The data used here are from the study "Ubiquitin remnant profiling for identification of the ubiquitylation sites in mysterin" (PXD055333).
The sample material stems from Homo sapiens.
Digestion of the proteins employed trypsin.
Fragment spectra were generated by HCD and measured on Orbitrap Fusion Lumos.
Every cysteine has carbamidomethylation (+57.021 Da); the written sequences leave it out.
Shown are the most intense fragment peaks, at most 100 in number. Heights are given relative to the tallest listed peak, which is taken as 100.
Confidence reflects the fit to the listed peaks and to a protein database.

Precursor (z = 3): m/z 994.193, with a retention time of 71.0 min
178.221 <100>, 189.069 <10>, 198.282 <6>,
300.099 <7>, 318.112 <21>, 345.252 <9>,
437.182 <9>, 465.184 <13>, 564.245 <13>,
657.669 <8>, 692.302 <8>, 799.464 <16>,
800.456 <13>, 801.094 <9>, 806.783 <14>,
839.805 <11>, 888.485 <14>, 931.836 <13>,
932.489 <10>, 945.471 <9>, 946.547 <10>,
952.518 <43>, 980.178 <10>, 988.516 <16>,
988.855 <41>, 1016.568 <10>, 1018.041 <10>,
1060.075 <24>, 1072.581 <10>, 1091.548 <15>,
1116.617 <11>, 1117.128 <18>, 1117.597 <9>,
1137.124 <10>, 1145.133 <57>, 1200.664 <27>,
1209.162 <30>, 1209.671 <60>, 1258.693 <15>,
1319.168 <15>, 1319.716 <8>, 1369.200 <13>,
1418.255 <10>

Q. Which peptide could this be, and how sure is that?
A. GMEFVQGLSKPGRPHQWVFPK[GG]DVVK
Reliability: probable
Other contenders: none

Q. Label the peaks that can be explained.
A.
1209.671: y20++ 13C
1145.133: y19++
952.518: y15++
988.855: precursor-NH3+++ 13C
1209.162: y20++
1200.664: y20-NH3++
1060.075: y17++
318.112: b3
1117.128: y18++ 13C
799.464: y6
988.516: precursor-NH3+++
1258.693: y21++
1091.548: b19++
888.485: y22+++
564.245: b5
465.184: b4
1116.617: y18++
1016.568: y16++
946.547: y7
189.069: b2
345.252: y3
437.182: a4
692.302: b6
300.099: b3-H2O